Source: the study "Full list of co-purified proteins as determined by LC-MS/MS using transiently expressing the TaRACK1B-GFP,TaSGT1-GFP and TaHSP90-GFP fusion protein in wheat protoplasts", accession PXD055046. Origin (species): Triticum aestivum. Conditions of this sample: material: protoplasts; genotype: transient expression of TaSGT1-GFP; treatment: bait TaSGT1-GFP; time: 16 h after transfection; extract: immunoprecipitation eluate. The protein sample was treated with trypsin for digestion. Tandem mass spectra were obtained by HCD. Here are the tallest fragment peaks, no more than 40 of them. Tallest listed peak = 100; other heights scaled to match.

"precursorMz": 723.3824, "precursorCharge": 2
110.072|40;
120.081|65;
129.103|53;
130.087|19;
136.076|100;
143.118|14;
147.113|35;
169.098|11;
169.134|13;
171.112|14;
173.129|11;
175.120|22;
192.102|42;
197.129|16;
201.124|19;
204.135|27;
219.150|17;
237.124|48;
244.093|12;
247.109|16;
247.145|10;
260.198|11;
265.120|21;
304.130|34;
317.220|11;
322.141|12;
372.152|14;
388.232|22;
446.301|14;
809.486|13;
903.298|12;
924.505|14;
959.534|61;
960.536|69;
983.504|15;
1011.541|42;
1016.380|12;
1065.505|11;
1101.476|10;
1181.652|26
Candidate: YTGLSDSYLSVLK
ID confidence: very high, 99%
Could also be: none
Calculated mass: 1444.7450 Da
Error: +3.7 ppm
Bond coverage: 8 of 12
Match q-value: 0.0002
Neutral mass: 1444.750 Da
Peaks accounted for:
110.072|40 <unknown>;
120.081|65 <unknown>;
129.103|53 <y1-H2O>;
130.087|19 <y1-NH3>;
136.076|100 <immonium Y>;
143.118|14 <unknown>;
147.113|35 <y1>;
169.098|11 <unknown>;
169.134|13 <unknown>;
171.112|14 <unknown>;
173.129|11 <unknown>;
175.120|22 <unknown>;
192.102|42 <unknown>;
197.129|16 <unknown>;
201.124|19 <unknown>;
204.135|27 <unknown>;
219.150|17 <unknown>;
237.124|48 <a2>;
244.093|12 <unknown>;
247.109|16 <b2-H2O>;
247.145|10 <unknown>;
260.198|11 <y2>;
265.120|21 <b2>;
304.130|34 <b3-H2O>;
317.220|11 <unknown>;
322.141|12 <b3>;
372.152|14 <unknown>;
388.232|22 <unknown>;
446.301|14 <y4>;
809.486|13 <y7>;
903.298|12 <unknown>;
924.505|14 <y8>;
959.534|61 <unknown>;
960.536|69 <unknown>;
983.504|15 <unknown>;
1011.541|42 <y9>;
1016.380|12 <unknown>;
1065.505|11 <unknown>;
1101.476|10 <unknown>;
1181.652|26 <y11>